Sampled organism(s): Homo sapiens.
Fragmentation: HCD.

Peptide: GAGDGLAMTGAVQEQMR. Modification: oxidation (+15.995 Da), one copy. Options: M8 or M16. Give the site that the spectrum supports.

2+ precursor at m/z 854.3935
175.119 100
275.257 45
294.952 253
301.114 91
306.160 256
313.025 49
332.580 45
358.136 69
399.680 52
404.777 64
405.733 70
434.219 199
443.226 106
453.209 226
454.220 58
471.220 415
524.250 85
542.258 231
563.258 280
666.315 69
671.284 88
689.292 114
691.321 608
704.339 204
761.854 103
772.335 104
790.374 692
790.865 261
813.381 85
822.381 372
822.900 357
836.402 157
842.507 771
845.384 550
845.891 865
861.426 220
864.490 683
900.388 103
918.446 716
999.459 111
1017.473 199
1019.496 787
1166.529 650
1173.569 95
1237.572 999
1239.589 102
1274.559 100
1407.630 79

Site: M8. Peptide: GAGDGLAM(ox)TGAVQEQMR. Judged by y5 at 691.321, y8 at 918.446 and y9 at 1019.496, the fit is to M8 and not to M16.

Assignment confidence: confident
Explained peaks: 175.119 is y1 | 301.114 is b4 | 306.160 is y2 | 358.136 is b5 | 434.219 is y3 | 443.226 is a6 | 453.209 is b6-H2O | 471.220 is b6 | 524.250 is b7-H2O | 542.258 is b7 | 563.258 is y4 | 671.284 is b8-H2O | 689.292 is b8 | 691.321 is y5 | 704.339 is y13^2+ | 761.854 is y14^2+ | 772.335 is b9-H2O | 845.384 is prec-H2O^2+ | 845.891 is prec-H2O^2+ isotope | 861.426 is y7 | 900.388 is b11-H2O | 918.446 is y8 | 999.459 is b12-H2O | 1017.473 is b12 | 1019.496 is y9 | 1166.529 is y10 | 1173.569 is y11-CH4SO | 1237.572 is y11 | 1274.559 is b14